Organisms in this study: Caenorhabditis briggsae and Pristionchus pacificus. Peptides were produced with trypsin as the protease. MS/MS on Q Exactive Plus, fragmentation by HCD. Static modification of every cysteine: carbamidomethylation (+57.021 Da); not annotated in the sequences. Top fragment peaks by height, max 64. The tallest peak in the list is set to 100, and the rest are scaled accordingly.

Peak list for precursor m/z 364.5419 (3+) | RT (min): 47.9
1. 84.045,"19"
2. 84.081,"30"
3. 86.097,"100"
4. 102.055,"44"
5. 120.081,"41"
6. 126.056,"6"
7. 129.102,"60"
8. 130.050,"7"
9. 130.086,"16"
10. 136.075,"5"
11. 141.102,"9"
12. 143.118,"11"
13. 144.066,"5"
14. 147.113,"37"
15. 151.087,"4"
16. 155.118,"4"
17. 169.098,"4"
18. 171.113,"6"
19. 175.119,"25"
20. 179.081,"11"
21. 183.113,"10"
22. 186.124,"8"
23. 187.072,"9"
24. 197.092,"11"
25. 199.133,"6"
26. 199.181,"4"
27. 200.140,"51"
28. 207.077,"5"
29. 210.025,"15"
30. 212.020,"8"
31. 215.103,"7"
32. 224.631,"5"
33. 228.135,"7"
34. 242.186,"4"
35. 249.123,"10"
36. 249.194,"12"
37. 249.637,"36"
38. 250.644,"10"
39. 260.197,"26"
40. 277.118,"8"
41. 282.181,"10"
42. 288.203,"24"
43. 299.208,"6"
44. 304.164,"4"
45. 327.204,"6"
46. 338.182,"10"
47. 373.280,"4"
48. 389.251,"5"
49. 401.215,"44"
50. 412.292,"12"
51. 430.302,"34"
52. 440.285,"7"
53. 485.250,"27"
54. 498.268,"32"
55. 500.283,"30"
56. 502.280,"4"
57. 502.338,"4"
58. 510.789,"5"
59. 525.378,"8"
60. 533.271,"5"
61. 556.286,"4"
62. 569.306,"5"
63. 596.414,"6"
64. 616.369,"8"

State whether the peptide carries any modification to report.
No, none to report.

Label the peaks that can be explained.
147.11 y1+; 260.20 y2+; 373.28 y3+; 430.30 y4+; 616.37 y6+; 510.79 y9++; 200.14 b2+; 533.27 b5+; 129.10 y1-H2O+; 130.09 y1-NH3+; 242.19 y2-H2O+; 412.29 y4-H2O+; 502.28 y9-NH3++; 183.11 b2-NH3+; 84.05 immonium E-H2O; 84.08 immonium K-NH3; 86.10 immonium L/I; 102.06 immonium E; 120.08 immonium F

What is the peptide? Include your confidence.
AKFEGEGLIK
P(correct): 99%
Runners-up: none found